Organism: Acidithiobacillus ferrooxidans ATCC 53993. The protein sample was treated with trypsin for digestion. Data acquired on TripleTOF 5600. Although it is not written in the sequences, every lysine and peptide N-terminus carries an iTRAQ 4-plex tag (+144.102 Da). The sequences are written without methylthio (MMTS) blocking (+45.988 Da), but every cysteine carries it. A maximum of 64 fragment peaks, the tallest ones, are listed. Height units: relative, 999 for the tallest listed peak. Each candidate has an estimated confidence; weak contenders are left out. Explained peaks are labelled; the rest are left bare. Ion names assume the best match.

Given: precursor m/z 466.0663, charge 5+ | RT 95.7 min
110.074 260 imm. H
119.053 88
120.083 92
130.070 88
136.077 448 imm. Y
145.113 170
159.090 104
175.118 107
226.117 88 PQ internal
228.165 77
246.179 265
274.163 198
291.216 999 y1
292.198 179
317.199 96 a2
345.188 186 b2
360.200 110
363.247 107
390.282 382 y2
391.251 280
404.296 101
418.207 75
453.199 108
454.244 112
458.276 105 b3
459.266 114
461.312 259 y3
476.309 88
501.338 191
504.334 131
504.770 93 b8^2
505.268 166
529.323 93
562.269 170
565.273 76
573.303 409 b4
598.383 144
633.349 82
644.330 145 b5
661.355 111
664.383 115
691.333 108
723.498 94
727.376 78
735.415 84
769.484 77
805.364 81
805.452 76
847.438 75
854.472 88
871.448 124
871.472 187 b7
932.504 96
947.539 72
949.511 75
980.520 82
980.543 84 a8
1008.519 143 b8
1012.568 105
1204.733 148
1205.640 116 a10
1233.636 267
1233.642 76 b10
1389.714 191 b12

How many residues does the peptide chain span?
It contains 19 residues.

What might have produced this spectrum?
EALDAARHPQVGILSYAVK (prob. 99%)